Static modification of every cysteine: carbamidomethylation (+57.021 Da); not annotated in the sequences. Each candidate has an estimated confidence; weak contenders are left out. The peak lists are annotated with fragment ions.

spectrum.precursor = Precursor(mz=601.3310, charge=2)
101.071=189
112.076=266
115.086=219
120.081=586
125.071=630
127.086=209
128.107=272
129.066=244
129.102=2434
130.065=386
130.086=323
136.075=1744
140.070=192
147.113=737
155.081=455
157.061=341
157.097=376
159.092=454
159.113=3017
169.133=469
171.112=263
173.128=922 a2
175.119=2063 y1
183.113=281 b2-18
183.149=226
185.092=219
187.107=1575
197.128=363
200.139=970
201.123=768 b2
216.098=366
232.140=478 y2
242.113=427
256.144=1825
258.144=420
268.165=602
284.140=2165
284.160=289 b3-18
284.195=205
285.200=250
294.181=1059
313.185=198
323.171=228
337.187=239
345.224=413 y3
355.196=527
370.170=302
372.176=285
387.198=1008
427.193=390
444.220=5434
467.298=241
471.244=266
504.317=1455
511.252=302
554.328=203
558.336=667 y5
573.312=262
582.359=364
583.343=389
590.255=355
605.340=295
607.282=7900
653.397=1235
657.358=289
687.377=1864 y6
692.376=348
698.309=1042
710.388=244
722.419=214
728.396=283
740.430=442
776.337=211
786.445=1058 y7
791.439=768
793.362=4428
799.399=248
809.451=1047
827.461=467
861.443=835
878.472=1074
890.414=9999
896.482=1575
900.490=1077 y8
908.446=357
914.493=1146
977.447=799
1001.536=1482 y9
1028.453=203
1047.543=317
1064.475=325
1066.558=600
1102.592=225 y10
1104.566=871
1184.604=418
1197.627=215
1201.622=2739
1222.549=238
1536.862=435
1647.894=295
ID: VTTNVENVIGR
How sure: 90%
Alternatives: none found
Modifications: none
Elemental formula: C50H88N16O18
Theoretical neutral mass: 1200.6463 Da
Mass error: +1.0 ppm
Backbone bonds with an ion: 9 of 10
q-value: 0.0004
Residues the ladder does not order: N7-V8

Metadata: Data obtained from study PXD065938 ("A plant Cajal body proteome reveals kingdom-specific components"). Sample from Nicotiana benthamiana. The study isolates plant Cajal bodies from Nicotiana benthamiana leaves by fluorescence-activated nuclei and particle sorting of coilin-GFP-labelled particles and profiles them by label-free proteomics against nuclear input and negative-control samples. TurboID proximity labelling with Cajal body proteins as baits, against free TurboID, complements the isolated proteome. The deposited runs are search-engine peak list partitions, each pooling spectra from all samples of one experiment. Formaldehyde-fixed leaves; FANS then FAPS of CoilinA-GFP particles, ultracentrifugation; or TurboID biotin labelling with streptavidin enrichment. SDS-PAGE in-gel digestion, C18 StageTips; nanoLC-MS/MS on Exploris 480 (top20 HCD) or Q Exactive HF (top7). Cleaved with trypsin. Fragments with a clear isotope pattern were recalculated as singly charged ions.